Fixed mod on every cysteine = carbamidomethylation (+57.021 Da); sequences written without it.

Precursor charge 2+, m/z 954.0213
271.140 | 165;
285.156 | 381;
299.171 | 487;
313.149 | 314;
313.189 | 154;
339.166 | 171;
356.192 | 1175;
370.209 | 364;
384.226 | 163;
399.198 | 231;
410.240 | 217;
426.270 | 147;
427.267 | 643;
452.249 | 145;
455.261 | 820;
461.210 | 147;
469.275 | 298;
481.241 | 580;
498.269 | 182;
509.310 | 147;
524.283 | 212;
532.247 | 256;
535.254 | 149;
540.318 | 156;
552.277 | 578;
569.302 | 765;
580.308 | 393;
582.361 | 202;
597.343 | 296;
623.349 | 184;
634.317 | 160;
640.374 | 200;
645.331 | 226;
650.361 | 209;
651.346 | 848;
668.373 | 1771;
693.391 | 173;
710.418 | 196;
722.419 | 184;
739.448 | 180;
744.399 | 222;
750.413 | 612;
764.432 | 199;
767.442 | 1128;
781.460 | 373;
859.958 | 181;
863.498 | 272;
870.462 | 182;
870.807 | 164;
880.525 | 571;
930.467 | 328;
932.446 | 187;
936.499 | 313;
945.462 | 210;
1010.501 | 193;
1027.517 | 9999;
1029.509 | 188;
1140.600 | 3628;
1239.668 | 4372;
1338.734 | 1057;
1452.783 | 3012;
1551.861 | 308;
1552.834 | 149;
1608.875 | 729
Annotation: 461.210 [y4] | 532.247 [y5] | 645.331 [y6] | 744.399 [y7] | 930.467 [y9] | 1027.517 [y10] | 1140.600 [y11] | 1239.668 [y12] | 1338.734 [y13] | 1452.783 [y14] | 1551.861 [y15] | 1608.875 [y16] | 299.171 [b3] | 356.192 [b4] | 455.261 [b5] | 569.302 [b6] | 668.373 [b7] | 767.442 [b8] | 880.525 [b9] | 859.958 [y17-H2O^2] | 339.166 [b4-NH3] | 552.277 [b6-NH3] | 650.361 [b7-H2O] | 651.346 [b7-NH3] | 750.413 [b8-NH3] | 863.498 [b9-NH3] | 427.267 [a5] | 640.374 [a7] | 739.448 [a8] | 271.140 [int. GVN] | 285.156 [int. VQG] | 313.189 [int. VNV] | 370.209 [int. GVNV] | 384.226 [int. VQGV] | 399.198 [int. QGVN] | 426.270 [int. NVVI]
Candidates:
1) AVQGVNVVIPGEVLANDGR | high
Modified residues: none; Mass error: +0.4 ppm; Backbone bonds with an ion: 12 of 18; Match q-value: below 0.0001; Protein: Ig-like domain-containing protein (MXAN_5752, Q1D0D4); Position in protein: 52-70; Protein's organism: Myxococcus xanthus; Order not fixed by the main ion series: A1-Q3, G11-E12, N16-R19

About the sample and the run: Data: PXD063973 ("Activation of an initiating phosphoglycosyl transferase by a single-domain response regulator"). Taxon: Myxococcus xanthus DK 1622. Conditions of this sample: strain: DK1622 background; material: cells. Proteolysis: trypsin. Setup: Orbitrap Exploris 480, HCD.